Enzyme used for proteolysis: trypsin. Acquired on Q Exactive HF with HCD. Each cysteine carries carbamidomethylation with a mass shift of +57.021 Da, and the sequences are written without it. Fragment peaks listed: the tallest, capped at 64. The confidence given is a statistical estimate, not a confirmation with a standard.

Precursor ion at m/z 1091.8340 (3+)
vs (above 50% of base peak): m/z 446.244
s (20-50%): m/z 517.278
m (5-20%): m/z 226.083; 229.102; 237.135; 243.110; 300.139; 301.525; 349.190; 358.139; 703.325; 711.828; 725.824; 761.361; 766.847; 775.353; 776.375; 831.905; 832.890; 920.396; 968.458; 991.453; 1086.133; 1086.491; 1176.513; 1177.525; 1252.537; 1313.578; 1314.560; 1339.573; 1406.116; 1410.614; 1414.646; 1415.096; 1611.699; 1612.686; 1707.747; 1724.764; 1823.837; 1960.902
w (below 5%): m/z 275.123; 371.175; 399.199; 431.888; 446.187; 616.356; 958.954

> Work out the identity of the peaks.
| m/z | ion |
|---|---|
| 446.24 | y(4) |
| 517.28 | y(5) |
| 1724.76 | y(16) |
| 725.82 | b(13)^2+ |
| 1313.58 | b(12) |
| 775.35 | b(14)^2+ |
| 300.14 | APM internal |
| 1339.57 | y(12) |
| 831.91 | b(15)^2+ |
| 1611.70 | y(15) |
| 1823.84 | y(17) |
| 920.40 | b(8) |
| 766.85 | b(14)-17^2+ |
| 776.38 | y(7) |
| 1177.53 | y(22)^2+ |
| 1252.54 | y(11) |
| 229.10 | PM internal |
| 243.11 | NQ internal |
| 349.19 | y(3) |
| 1176.51 | b(11) |
| 1410.61 | y(13) |
| 991.45 | b(9) |
| 1414.65 | b(26)^2+ |
| 1406.12 | b(26)-17^2+ |
| 237.14 | HV internal |
| 1707.75 | y(16)-17 |
| 1960.90 | y(18) |
| 958.95 | b(18)-18^2+ |
| 399.20 | b(4) |
| 616.36 | y(6) |
| 275.12 | HH internal |
| 371.18 | APMA internal |

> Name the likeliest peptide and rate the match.
GVNQDKYDAANHHVISNASCTTNCVAPMAK [high]

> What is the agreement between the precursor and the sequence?
m/z (calc) = 1091.8326; error = +1.2 ppm.

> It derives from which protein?
Type I glyceraldehyde-3-phosphate dehydrogenase (gap, A0ABY6I3E6), residues 134 to 163.

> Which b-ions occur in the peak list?
b4, b8, b9, b11, b12, b13, b14, b15 and b26.

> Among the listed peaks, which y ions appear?
y3, y4, y5, y6, y7, y11, y12, y13, y15, y16, y17, y18 and y22.